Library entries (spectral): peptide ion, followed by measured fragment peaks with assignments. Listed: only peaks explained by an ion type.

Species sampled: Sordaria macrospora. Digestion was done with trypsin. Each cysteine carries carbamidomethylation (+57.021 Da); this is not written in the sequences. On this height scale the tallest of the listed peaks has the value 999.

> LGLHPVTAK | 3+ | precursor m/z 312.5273
70.065: 81 "Imm-P"
84.081: 145 "Imm-K-NH3"
86.097: 999 "Imm-L/I"
110.072: 512 "Imm-H"
129.102: 176 "y(1)-H2O"
130.086: 101 "y(1)-NH3"
143.118: 136 "a(2)"
147.113: 135 "y(1)"
169.133: 35 "int PV-CO"
171.113: 22 "b(2)"
197.128: 50 "int PV"
218.150: 58 "y(2)"
251.150: 50 "int LH"
258.163: 20 "y(5)^2"
298.176: 64 "int PVT"
308.171: 199 "int GLH"
319.197: 141 "y(3)"
326.693: 77 "y(6)^2"
369.214: 51 "int PVTA"
411.744: 56 "y(8)^2"
418.267: 50 "y(4)"
497.310: 33 "y(5)-H2O"
515.320: 497 "y(5)"
634.369: 40 "y(6)-H2O"
652.376: 41 "y(6)"
Conf.: firm